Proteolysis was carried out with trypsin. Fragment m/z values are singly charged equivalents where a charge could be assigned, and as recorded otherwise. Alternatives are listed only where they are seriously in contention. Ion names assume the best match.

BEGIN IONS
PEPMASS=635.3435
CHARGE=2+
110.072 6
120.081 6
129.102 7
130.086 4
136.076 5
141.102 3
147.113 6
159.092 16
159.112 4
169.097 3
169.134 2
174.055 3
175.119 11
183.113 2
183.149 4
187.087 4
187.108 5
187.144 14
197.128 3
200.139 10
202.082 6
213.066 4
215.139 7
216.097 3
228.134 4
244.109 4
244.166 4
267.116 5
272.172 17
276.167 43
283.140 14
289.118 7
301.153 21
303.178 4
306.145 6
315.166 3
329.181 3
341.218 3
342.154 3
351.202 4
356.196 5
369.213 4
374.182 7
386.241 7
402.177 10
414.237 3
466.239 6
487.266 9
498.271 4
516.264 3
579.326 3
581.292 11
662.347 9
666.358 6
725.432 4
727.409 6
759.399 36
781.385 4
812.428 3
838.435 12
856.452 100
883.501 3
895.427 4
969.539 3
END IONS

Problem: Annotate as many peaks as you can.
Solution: [(175.12, "y1 +R"), (276.17, "y2 +T"), (662.35, "y6"), (759.40, "y7 +P"), (856.45, "y8 +P"), (969.54, "y9 +L"), (187.11, "b2 +VS"), (301.15, "b3 +N"), (414.24, "b4 +L"), (838.44, "y8-H2O"), (169.10, "b2-H2O"), (283.14, "b3-H2O"), (159.11, "a2"), (386.24, "a4"), (187.14, "int IT-CO"), (197.13, "int IT-H2O"), (200.14, "int NL-CO"), (202.08, "int SN"), (215.14, "int IT"), (228.13, "int NL"), (315.17, "int SNL"), (369.21, "int PGIT"), (581.29, "int PPGITD")]

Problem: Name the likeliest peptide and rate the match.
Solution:
- VSNLPPGITDTR (prob. 99%)

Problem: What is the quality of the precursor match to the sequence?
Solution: The expected m/z is 635.3435, making the error 0.0 ppm.

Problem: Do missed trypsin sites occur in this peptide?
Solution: None present.